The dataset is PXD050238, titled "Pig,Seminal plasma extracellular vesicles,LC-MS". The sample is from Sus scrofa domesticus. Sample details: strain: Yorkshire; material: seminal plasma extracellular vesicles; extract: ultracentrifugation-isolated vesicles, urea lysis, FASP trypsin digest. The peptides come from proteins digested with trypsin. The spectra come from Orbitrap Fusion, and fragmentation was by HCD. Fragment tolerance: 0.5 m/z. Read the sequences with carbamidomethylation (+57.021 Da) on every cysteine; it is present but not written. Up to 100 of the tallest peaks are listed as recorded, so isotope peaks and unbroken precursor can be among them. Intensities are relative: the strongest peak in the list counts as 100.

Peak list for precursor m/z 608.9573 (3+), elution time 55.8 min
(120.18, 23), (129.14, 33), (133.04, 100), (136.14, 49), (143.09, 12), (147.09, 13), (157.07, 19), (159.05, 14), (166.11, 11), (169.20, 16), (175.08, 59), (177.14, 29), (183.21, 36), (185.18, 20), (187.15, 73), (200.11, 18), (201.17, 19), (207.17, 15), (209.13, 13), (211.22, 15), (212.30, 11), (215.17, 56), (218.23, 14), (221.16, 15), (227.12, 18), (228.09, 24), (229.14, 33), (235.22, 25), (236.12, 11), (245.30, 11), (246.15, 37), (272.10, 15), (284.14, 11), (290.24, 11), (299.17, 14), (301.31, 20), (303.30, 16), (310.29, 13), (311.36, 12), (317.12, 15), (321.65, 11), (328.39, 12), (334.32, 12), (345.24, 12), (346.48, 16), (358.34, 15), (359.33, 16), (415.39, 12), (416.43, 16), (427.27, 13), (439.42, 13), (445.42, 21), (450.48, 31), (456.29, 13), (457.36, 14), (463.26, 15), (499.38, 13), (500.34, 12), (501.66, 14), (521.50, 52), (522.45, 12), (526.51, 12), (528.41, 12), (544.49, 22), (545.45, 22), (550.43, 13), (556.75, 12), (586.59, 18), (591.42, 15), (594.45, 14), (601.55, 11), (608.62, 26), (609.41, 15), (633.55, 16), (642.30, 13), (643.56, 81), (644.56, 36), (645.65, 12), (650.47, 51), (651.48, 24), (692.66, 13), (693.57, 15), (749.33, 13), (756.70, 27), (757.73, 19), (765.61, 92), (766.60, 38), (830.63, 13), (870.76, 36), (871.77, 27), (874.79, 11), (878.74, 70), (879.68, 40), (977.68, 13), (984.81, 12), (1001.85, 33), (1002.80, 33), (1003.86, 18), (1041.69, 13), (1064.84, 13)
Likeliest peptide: SSAAQVGCSVLDEAFQR [0.99]
Modified residues: only the fixed ones | Formula: C75H121N23O28S | Calculated monoisotopic mass: 1823.8472 Da | Mass error: +1.6 ppm | Intensity explained: 28% | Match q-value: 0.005 | Residues the ladder does not order: S1-A3, A4-Q5, Q16-R17
Fragment matches: y6 765.61, y7 878.74, y1 or b2 175.08, y4 521.50, y5 650.47, y7 isotope 879.68, y6 isotope 766.60, b3 246.15, y3 450.48, y5 isotope 651.48, imm. F 120.18, b6 544.49, b5 445.42, y2 303.30, a3 218.23, y8 977.68, y9 1064.84, y4 isotope 522.45, b7 601.55